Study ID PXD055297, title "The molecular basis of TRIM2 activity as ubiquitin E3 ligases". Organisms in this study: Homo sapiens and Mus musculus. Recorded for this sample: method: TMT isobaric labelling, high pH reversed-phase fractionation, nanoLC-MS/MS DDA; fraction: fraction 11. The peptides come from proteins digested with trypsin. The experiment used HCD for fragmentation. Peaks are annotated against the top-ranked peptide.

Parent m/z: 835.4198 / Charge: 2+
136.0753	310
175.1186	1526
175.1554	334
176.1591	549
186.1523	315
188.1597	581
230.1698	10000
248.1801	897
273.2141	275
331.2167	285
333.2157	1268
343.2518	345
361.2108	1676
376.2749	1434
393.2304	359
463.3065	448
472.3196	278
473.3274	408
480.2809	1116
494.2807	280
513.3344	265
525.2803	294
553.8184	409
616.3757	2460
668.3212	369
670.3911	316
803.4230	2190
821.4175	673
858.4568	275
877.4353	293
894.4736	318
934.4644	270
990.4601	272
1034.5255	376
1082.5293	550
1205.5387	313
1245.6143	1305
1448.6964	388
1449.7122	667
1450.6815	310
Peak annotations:
y1: 175.12
y4: 472.32
y6: 616.38
y8: 894.47
y10: 1082.53
y8-NH3: 877.44
b7-CH4SO: 990.46
b10-CH4SO: 1205.54
immonium Y: 136.08
whole tag: 230.17
Assignment: (tmt)-M(ox)PNGMYDGSALIR (prob. 50%); (tmt)-MPNGM(ox)YDGSALIR (prob. 40%)
Localization is not certain.
Neutral mass: 1668.825 Da